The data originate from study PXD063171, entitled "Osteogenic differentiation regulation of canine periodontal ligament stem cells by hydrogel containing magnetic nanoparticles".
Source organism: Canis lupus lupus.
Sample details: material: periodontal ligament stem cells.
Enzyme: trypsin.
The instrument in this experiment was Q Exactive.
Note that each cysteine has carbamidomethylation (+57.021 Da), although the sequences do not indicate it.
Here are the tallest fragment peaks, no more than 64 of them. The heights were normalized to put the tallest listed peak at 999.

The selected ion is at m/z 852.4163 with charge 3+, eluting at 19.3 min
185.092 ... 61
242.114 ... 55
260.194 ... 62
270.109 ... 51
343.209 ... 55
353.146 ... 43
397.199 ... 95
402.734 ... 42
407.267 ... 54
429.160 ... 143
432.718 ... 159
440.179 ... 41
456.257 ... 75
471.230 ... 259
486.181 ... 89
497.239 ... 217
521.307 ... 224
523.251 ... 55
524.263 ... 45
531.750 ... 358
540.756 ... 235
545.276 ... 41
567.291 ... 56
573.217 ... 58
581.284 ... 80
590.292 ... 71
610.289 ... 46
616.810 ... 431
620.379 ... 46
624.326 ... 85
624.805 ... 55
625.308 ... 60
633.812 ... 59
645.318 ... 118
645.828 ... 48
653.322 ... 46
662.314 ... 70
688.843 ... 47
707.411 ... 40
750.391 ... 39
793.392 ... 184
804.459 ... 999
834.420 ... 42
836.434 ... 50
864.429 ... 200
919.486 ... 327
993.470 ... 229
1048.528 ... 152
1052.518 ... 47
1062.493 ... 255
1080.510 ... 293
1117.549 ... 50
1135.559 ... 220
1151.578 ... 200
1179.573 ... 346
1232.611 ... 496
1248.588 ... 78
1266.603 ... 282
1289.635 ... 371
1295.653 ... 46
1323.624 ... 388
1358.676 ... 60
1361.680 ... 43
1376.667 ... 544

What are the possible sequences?
AGDARPGPAAESVSGPSEDPSVNFLK
Match probability: 0.99

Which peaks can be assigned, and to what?
185.092,int. PS
242.114,int. SGP
260.194,y2
397.199,b9++
402.734,y7++
407.267,y3
429.160,int. PSED
432.718,b10++
471.230,b5
497.239,b11++
521.307,y4
523.251,int. PGPAAE
531.750,b12-H2O++
540.756,b12++
581.284,b13-H2O++
590.292,b13++
616.810,y11++
620.379,y5
624.805,b14-H2O++
625.308,b7
633.812,b14++
645.318,y12++
662.314,b15++
688.843,y13++
707.411,y6
793.392,b9
804.459,y7
836.434,a10
864.429,b10
919.486,y8
993.470,b11
1048.528,y9
1062.493,b12-H2O
1080.510,b12
1117.549,y10-H2O
1135.559,y10
1151.578,a13
1179.573,b13
1232.611,y11
1248.588,b14-H2O
1266.603,b14
1289.635,y12
1323.624,b15
1376.667,y13